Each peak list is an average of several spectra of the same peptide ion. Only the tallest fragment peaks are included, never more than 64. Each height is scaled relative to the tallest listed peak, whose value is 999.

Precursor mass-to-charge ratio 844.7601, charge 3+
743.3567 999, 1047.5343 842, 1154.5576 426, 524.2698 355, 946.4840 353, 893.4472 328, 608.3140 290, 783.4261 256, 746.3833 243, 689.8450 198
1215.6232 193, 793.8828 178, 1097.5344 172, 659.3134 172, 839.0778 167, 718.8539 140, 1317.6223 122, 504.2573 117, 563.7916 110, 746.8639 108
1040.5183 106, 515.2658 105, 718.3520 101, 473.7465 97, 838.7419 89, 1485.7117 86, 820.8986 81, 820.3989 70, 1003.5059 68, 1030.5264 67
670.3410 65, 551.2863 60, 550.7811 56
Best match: SSLRPELYTPAYGGFFELDLEK
Est. probability: 0.99
Other possibilities: none in contention
Calculated monoisotopic mass: 2531.2584 Da
Peak labels: [(504.2573, "y_4"), (746.3833, "y_6"), (893.4472, "y_7"), (1040.5183, "y_8"), (1097.5344, "y_9"), (1154.5576, "y_10"), (1317.6223, "y_11"), (659.3134, "y_11 2+"), (1485.7117, "y_13"), (743.3567, "y_13 2+"), (793.8828, "y_14 2+"), (670.3410, "b_6"), (783.4261, "b_7"), (946.4840, "b_8"), (473.7465, "b_8 2+"), (1047.5343, "b_9"), (524.2698, "b_9 2+"), (1215.6232, "b_11"), (608.3140, "b_11 2+"), (689.8450, "b_12 2+"), (718.3520, "b_13 2+"), (746.8639, "b_14 2+"), (820.3989, "b_15 2+"), (515.2658, "b_9-H2O 2+"), (563.7916, "b_10-H2O 2+"), (838.7419, "precursor-H2O 3+"), (839.0778, "precursor-NH3 3+"), (718.8539, "b_13 2+ iso1"), (820.8986, "b_15 2+ iso1")]

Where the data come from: Source species: Zea mays. The spectra were recorded with CID fragmentation.